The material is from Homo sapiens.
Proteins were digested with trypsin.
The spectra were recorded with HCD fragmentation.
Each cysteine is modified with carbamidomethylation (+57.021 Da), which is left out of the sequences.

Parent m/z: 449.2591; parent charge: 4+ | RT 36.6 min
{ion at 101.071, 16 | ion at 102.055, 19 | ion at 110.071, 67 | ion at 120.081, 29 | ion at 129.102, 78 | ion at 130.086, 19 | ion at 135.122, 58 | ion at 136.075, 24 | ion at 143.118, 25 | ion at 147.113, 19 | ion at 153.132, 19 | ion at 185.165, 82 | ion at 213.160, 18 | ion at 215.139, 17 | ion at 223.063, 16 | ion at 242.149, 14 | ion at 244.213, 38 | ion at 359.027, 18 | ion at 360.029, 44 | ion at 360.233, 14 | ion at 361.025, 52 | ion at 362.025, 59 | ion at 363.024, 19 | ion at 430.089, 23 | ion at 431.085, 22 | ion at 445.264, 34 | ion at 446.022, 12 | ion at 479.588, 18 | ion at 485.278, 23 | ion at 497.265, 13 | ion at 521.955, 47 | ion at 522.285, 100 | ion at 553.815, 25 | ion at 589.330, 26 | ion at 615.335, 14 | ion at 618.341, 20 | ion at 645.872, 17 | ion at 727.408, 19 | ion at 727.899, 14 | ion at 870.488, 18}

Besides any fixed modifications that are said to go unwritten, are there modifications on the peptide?
No.

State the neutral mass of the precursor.
Neutral mass: 1793.007 Da; formula: (m/z − 1.00728) × 4.

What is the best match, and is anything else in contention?
VIQYLAHVASSHKGRK, 99%

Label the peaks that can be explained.
101.071 Imm-Q, 110.071 Imm-H, 129.102 y1-H2O, 130.086 y1-NH3, 136.075 Imm-Y, 147.113 y1, 185.165 a2, 213.160 b2, 360.233 y3, 485.278 y9++, 553.815 y10++, 589.330 y11++, 645.872 y12++, 727.408 y13++, 870.488 y8

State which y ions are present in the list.
y1, y3, y8, y9, y10, y11, y12 and y13.